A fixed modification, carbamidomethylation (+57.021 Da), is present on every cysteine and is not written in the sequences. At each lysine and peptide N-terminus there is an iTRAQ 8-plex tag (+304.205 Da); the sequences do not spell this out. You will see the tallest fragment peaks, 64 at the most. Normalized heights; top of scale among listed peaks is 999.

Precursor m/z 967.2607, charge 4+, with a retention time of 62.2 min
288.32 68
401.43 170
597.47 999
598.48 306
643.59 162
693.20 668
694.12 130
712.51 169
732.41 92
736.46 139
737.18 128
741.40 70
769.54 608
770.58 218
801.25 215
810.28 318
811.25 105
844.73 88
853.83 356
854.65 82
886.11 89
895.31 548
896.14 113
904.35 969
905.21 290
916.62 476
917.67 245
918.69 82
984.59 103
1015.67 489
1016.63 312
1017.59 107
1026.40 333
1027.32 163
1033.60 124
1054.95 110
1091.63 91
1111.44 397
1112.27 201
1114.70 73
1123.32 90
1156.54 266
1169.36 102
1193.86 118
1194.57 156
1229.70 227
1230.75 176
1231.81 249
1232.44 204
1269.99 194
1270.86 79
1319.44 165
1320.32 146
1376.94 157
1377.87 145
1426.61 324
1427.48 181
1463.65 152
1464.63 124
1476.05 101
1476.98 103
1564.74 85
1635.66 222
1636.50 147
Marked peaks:
  288.32 y2
  401.43 y3
  597.47 y5
  712.51 y6
  769.54 y7
  916.62 y8
  1015.67 y9
  1114.70 y10
  1229.70 y11
  643.59 b9++
  693.20 b10++
  736.46 b11++
  810.28 b12++
  853.83 b13++
  904.35 b14++
  1026.40 b16++
  1054.95 b17++
  1111.44 b18++
  1269.99 b21++
  1319.44 b22++
  1376.94 b23++
  1426.61 b24++
  1476.05 b25++
  1635.66 b28++
  598.48 y5 M+1
  770.58 y7 M+1
  917.67 y8 M+1
  1016.63 y9 M+1
  1230.75 y11 M+1
Best candidate: QLSRPLSQAVSFSTPFGLDSDVDVVM[Oxidation]GDPVLLR, 0.99
Modified residues: oxidation on M26
Molecular formula: C164[13C]7H277N44[15N]O54S
Bonds covered: 19 of 32
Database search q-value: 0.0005
From protein: Calmodulin regulated spectrin-associated protein family, member 3 (Camsap3, A0A8I6AHT4)
Measured neutral mass: 3865.014 Da

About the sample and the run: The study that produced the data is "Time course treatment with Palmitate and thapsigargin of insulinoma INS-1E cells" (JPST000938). Sample: Rattus rattus. Sample details: material: INS-1E insulinoma cells; strain: INS-1E. Digestion: trypsin. Run on LTQ Orbitrap Velos, fragmented with CID. MS2 resolution: low (0.5 m/z tolerance).